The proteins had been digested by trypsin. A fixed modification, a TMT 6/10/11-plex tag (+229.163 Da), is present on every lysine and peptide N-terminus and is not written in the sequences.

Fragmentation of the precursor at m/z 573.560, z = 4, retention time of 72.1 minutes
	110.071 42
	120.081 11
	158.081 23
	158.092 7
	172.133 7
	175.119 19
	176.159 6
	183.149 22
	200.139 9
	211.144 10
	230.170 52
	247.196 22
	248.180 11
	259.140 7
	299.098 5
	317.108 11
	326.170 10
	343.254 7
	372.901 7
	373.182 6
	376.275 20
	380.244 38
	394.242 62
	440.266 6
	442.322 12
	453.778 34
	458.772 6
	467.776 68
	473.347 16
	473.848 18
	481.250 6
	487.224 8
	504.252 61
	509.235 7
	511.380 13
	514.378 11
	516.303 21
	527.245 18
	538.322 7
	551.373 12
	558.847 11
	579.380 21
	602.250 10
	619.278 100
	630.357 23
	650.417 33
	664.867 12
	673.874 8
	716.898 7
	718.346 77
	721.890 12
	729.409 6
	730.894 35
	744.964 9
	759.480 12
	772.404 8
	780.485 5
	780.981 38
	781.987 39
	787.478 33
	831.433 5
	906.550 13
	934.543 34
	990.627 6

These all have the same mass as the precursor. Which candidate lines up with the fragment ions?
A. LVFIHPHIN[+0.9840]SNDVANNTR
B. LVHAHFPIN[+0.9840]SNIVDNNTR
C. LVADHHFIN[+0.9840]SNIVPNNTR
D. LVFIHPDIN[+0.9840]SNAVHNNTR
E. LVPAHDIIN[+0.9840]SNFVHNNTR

Select B (LVHAHFPIN[+0.9840]SNIVDNNTR). For the b and y ions, the match counts are 4 for A, 17 for B, 4 for C, 4 for D and 4 for E.

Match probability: 95%
Annotation:
110.07	imm H
120.08	imm F
158.09	y1-17
175.12	y1
183.15	PI-28 internal
211.14	PI internal
230.17	whole tag
259.14	y2-17
299.10	N[+0.9840]SN-18 internal
317.11	N[+0.9840]SN internal
326.17	PIN[+0.9840] internal
343.25	b1
373.18	y3-17
394.24	b5^2
442.32	b2
458.77	b6-18^2
467.78	b6^2
487.22	y4-17
504.25	y4
516.30	b7^2
527.25	PIN[+0.9840]SN internal
579.38	b3
602.25	y5-17
619.28	y5
630.36	b9^2
650.42	b4
664.87	b10-18^2
673.87	b10^2
718.35	y6
721.89	b11-18^2
730.89	b11^2
759.48	a5
787.48	b5
831.43	y7
906.55	a6
934.54	b6